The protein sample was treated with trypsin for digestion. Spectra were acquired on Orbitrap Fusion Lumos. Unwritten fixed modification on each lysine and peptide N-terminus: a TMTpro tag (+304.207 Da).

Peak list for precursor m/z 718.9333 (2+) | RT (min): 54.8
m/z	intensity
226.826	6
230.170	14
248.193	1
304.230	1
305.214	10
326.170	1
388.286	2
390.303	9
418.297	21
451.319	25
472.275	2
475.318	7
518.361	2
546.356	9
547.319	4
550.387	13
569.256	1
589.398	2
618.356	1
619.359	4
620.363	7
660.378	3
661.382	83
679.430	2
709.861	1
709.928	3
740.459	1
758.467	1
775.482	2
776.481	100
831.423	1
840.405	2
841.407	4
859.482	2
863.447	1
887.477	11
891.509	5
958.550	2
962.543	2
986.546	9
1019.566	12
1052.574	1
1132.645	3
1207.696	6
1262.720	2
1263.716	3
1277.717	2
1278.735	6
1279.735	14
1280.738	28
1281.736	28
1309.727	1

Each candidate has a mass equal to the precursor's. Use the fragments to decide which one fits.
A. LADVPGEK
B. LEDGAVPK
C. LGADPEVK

Option C.

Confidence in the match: 99%
Assignments: 451.32: y1+, 550.39: y2+, 679.43: y3+, 776.48: y4+, 891.51: y5+, 962.54: y6+, 1019.57: y7+, 418.30: b1+, 475.32: b2+, 546.36: b3+, 661.38: b4+, 887.48: b6+, 986.55: b7+, 758.47: y4-H2O+, 390.30: a1+, 518.36: a3+, 859.48: a6+, 958.55: a7+, 709.93: precursor-H2O++, 326.17: int PEV, 305.21: whole tag